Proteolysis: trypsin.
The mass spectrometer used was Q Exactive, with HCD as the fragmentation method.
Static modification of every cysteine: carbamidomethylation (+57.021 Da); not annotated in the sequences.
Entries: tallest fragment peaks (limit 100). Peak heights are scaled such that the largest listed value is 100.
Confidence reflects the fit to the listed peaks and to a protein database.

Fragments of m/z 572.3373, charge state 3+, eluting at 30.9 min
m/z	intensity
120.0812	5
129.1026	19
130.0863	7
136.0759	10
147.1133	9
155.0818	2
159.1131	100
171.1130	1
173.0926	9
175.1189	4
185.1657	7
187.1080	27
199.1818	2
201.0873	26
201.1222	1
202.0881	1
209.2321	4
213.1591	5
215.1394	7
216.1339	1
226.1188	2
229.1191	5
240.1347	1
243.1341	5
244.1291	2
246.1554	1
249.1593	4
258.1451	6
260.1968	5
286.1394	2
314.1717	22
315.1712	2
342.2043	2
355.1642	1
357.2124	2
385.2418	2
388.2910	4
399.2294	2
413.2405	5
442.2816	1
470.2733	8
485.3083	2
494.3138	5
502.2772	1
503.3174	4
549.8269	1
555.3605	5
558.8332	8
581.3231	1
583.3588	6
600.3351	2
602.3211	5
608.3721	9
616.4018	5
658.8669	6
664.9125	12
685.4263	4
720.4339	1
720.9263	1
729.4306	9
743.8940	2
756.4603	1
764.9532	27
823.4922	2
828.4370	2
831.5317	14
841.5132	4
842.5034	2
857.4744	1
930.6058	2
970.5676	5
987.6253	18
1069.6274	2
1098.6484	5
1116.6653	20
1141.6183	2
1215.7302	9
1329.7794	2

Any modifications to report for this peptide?
The answer is no.

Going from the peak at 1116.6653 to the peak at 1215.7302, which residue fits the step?
A difference of 99.0649 is observed; it matches valine (V), residue mass 99.0684.

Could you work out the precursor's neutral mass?
Applying (m/z − 1.00728) × 3 yields 1713.990 Da.

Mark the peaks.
{"147.1133": "y1+", "260.1968": "y2+", "388.2910": "y3+", "503.3174": "y4+", "616.4018": "y5+", "831.5317": "y7+", "930.6058": "y8+", "987.6253": "y9+", "494.3138": "y9++", "1116.6653": "y10+", "558.8332": "y10++", "1215.7302": "y11+", "608.3721": "y11++", "664.9125": "y12++", "729.4306": "y13++", "764.9532": "y14++", "187.1080": "b2+", "258.1451": "b3+", "129.1026": "y1-H2O+", "130.0863": "y1-NH3+", "485.3083": "y4-H2O+", "1098.6484": "y10-H2O+", "549.8269": "y10-H2O++", "720.4339": "y13-H2O++", "720.9263": "y13-NH3++", "240.1347": "b3-H2O+", "581.3231": "b6-H2O+", "159.1131": "a2+", "171.1130": "int. VA", "173.0926": "int. AE-CO", "185.1657": "int. LV-CO", "201.0873": "int. AE", "201.1222": "int. VE-CO", "213.1591": "int. LV", "215.1394": "int. EL-CO", "216.1339": "int. SK", "229.1191": "int. VE", "243.1341": "int. EL", "244.1291": "int. DK", "286.1394": "int. VEG", "314.1717": "int. AEL", "342.2043": "int. ELV", "357.2124": "int. KLD", "413.2405": "int. VAEL", "202.0881": "int. AE isotope"}

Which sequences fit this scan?
SVAELVEGVSKLDKLK (very strong, 99%)

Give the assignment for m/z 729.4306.
m/z 729.4306 is labelled y13++, which refers to the last 13 residues (ELVEGVSKLDKLK), charge 2+.

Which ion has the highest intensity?
Peak at m/z 159.1131, assigned a2+: the first 2 residues (SV), charge 1+, minus CO.

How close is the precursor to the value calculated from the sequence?
The theoretical m/z is 572.3365, which gives an error of +1.4 ppm.